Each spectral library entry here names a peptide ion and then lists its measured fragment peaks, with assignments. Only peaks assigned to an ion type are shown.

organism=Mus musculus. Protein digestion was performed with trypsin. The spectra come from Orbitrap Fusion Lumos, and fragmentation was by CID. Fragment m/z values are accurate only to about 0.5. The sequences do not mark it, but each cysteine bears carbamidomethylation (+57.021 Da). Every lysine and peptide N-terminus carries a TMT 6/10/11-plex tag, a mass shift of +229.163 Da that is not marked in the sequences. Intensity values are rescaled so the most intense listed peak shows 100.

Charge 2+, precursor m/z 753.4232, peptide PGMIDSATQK
Mz 376.20 Int 15 (y1), Mz 384.19 Int 11 (b2), Mz 486.28 Int 3 (y2-H2O), Mz 487.26 Int 12 (a3 or y2-NH3), Mz 504.44 Int 15 (y2)
Mz 515.30 Int 26 (b3), Mz 516.14 Int 2 (b3 isotope), Mz 600.26 Int 9 (a4), Mz 605.43 Int 18 (y3), Mz 628.32 Int 23 (b4)
Mz 676.35 Int 14 (y4), Mz 743.38 Int 100 (b5), Mz 763.33 Int 76 (y5), Mz 830.31 Int 8 (b6), Mz 873.46 Int 3 (a7)
Mz 878.42 Int 35 (y6), Mz 901.39 Int 14 (b7), Mz 984.52 Int 4 (b8-H2O), Mz 991.53 Int 25 (y7), Mz 1002.54 Int 9 (b8)
Mz 1112.56 Int 7 (b9-H2O), Mz 1122.60 Int 8 (y8), Mz 1179.59 Int 5 (y9)
Reliability: 99%

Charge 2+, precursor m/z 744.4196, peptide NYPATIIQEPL
Mz 229.18 Int 21 (y2), Mz 358.08 Int 4 (y3), Mz 468.24 Int 4 (y4-H2O), Mz 486.15 Int 6 (y4), Mz 507.28 Int 6 (b2)
Mz 599.27 Int 12 (y5), Mz 675.40 Int 3 (b4), Mz 712.43 Int 3 (y6), Mz 776.29 Int 6 (b5), Mz 889.38 Int 32 (b6)
Mz 890.40 Int 2 (b6 isotope), Mz 981.40 Int 5 (y9), Mz 1002.48 Int 32 (b7), Mz 1130.56 Int 22 (b8), Mz 1259.78 Int 100 (b9)
Reliability: 99%